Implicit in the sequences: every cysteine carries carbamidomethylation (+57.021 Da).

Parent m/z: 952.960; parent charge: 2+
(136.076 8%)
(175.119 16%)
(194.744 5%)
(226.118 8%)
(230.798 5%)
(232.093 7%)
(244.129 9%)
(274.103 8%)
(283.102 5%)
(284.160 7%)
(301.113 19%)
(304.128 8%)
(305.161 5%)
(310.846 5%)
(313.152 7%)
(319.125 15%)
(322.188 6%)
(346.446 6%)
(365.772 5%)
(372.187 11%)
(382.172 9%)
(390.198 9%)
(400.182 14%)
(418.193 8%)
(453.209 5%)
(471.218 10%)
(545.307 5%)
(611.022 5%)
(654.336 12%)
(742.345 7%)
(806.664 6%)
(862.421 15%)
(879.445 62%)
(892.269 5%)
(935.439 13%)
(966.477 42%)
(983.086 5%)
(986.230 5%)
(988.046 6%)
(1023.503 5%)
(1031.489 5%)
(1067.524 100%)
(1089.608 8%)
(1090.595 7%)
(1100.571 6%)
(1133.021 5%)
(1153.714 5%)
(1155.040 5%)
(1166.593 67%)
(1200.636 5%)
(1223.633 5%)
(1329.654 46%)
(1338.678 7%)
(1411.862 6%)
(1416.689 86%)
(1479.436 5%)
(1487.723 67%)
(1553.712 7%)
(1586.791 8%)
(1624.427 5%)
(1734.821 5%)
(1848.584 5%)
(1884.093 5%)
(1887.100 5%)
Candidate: SSGSVASYVTSPQGFQFR (confidence 0.99)
Modifications: none | Elemental formula: C84H125N23O28 | Calculated mass: 1903.9064 Da | Share of listed intensity explained: 73% | Cleavages seen: 12 of 17 | Organism: Homo sapiens | Neutral mass: 1903.905 Da
Peak annotations: imm(Y) (136.08), y(1) (175.12), int PQ (226.12), b(3) (232.09), int GSV (244.13), b(4)-H2O (301.11), y(2)-NH3 (305.16), int SPQ (313.15), b(4) (319.13), y(2) (322.19), a(5) (390.20), b(5)-H2O (400.18), b(5) (418.19), b(6)-H2O (471.22), y(5) (654.34), y(7)-NH3 (862.42), y(7) (879.45), y(8) (966.48), y(9) (1067.52), y(10) (1166.59), y(11) (1329.65), y(12) (1416.69), y(13) (1487.72), y(14) (1586.79)

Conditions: Source species: Homo sapiens. The sample: clinical group: histologically normal; time: adult; material: urinary bladder; extract: SDS-PAGE gel protein fractionation; method: gel fractionation, LTQ Orbitrap Elite; fraction: 06. Fragmentation used: HCD.